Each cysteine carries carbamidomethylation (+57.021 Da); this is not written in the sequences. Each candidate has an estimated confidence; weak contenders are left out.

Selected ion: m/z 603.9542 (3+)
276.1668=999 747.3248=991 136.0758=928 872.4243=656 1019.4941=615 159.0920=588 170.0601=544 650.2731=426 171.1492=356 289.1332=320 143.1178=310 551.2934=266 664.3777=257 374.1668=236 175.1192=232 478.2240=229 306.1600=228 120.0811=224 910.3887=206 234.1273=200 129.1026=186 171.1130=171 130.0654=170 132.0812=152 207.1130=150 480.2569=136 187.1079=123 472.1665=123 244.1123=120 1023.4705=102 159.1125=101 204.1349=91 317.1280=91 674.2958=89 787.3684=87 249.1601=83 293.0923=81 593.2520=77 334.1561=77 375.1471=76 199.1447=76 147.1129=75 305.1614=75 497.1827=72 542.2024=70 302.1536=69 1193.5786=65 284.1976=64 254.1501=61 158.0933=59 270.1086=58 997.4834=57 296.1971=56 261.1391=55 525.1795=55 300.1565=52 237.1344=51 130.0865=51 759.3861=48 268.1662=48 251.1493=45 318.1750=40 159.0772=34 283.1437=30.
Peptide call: GLEWMGIIYPGDSDTR
Chance of being right: 99%
Alternatives: none
PTMs: none
Elemental formula: C80H120N20O26S
Calculated mass: 1808.8403 Da
Species: Homo sapiens
Observed mass: 1808.841 Da
Peak identities: imm(Y) (136.0758) | a2 (143.1178) | y1-NH3 (158.0933) | imm(W) (159.0920) | b2 (171.1130) | y1 (175.1192) | internal PGD (270.1086) | y2 (276.1668) | internal GII (284.1976) | b3 (300.1565) | internal MGI (302.1536) | y6-NH3^2 (317.1280) | y7^2 (374.1668) | internal WMG (375.1471) | internal PGDSD (472.1665) | y4 (478.2240) | y5 (593.2520) | y6 (650.2731) | b6 (674.2958) | y7 (747.3248) | y8 (910.3887) | y9 (1023.4705) | y11 (1193.5786)

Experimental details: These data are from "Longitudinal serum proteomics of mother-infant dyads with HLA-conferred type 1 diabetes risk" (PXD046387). The biological material was derived from Homo sapiens. The sample: material: serum; clinical group: HLA-conferred type 1 diabetes risk. Protein digestion was performed with trypsin. Spectra were acquired by HCD fragmentation; the instrument was Q Exactive HF.